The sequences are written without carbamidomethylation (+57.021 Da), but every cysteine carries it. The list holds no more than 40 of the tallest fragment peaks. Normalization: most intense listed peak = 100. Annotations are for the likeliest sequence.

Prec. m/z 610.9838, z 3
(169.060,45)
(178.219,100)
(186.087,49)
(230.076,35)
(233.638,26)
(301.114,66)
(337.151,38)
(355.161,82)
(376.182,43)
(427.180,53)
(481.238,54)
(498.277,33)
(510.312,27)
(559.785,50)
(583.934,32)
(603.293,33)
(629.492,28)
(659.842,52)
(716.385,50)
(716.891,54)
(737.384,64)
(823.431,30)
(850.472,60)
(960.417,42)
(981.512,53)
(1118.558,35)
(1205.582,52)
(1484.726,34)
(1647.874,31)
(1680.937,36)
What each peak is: 376.18 = y3 +NDK, 737.38 = y6 +TFL, 850.47 = y7 +I, 981.51 = y8 +M, 1118.56 = y9 +H, 559.79 = y9^2, 1205.58 = y10 +S, 603.29 = y10^2, 659.84 = y11^2 +L, 716.39 = y12^2 +L, 823.43 = y14^2 +DV, 186.09 = b2 +AN, 301.11 = b3 +D, 169.06 = b2-17, 230.08 = int(ND), 716.89 = y12^2 13C
Proposed sequence: ANDVLLSHMITFLNDK
Match confidence: 99%
Theoretical neutral mass: 1829.9346 Da
Precursor mass error: -2.7 ppm
Matched intensity: 56%
Source protein: Phosphoinositide 3-kinase regulatory subunit 4 (PIK3R4, Q99570)
Organism: Homo sapiens
Precursor neutral mass: 1829.930 Da
Order not fixed by the main ion series: A1-N2, T11-L13, N14-K16

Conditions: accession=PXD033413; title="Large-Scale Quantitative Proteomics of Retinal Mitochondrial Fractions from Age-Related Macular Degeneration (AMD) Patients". Taxon: Homo sapiens. Conditions of this sample: material: retinal pigment epithelium, organelle-enriched fraction; clinical group: early AMD (Minnesota Grading System stage 2). Enzyme: trypsin. Measured on Orbitrap Fusion Lumos.